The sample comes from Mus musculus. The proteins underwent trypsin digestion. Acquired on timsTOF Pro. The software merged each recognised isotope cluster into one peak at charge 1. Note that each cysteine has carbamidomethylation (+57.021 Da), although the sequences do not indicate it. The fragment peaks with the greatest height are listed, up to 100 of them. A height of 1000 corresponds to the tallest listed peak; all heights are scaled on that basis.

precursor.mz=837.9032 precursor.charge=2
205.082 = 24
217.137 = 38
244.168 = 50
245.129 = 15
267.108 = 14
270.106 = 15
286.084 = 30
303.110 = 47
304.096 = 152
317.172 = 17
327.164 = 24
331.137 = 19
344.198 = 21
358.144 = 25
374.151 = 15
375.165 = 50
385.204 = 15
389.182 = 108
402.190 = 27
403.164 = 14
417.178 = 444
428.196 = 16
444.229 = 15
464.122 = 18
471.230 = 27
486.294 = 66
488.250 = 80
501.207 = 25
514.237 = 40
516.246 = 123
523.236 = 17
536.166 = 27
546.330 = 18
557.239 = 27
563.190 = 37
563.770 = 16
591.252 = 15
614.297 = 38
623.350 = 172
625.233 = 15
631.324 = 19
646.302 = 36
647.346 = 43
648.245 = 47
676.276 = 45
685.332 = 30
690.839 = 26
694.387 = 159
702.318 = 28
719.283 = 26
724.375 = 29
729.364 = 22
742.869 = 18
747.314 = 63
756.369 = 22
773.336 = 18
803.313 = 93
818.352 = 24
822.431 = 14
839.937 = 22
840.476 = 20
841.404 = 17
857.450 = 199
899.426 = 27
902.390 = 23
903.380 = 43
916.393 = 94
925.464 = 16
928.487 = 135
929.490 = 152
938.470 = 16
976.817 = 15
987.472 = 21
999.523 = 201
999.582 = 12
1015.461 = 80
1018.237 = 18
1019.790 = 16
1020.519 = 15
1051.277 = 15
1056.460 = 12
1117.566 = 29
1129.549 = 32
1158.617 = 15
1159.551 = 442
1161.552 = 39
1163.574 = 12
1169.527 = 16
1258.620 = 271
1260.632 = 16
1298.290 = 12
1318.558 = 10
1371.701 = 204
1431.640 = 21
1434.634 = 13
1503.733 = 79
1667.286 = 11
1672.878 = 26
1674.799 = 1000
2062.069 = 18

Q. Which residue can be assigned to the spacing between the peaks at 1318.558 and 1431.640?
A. A residue mass of 113.084, that of leucine or isoleucine (L/I), matches the observed gap of 113.082.

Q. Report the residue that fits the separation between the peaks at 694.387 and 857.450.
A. The difference is 163.063, which corresponds to tyrosine (Y), residue mass 163.063.

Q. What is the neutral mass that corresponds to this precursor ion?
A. Neutral mass = 2 × (m/z − 1.00728) = 1673.792 Da.

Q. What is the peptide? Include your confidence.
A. GDMIVCAAYAHELPK (99%)

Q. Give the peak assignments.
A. y2 at 244.168, internal HE at 267.108, b3-H2O at 286.084, internal CAA at 303.110, b3 at 304.096, internal MIV at 344.198, a4 at 389.182, b4 at 417.178, internal IVCA at 444.229, y4 at 486.294, a5 at 488.250, internal YAHE at 501.207, b5 at 516.246, y5 at 623.350, b6 at 676.276, y6 at 694.387, y13-H2O(2+) at 742.869, b7 at 747.314, b8 at 818.352, y7 at 857.450, y8 at 928.487, y8 iso1 at 929.490, y9 at 999.523, y10 at 1159.551, y11 at 1258.620, b12 at 1318.558, y12 at 1371.701, b13 at 1431.640, parent at 1674.799

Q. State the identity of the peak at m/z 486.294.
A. You are looking at y4 at m/z 486.294, which corresponds to the last 4 residues (ELPK), charge 1+.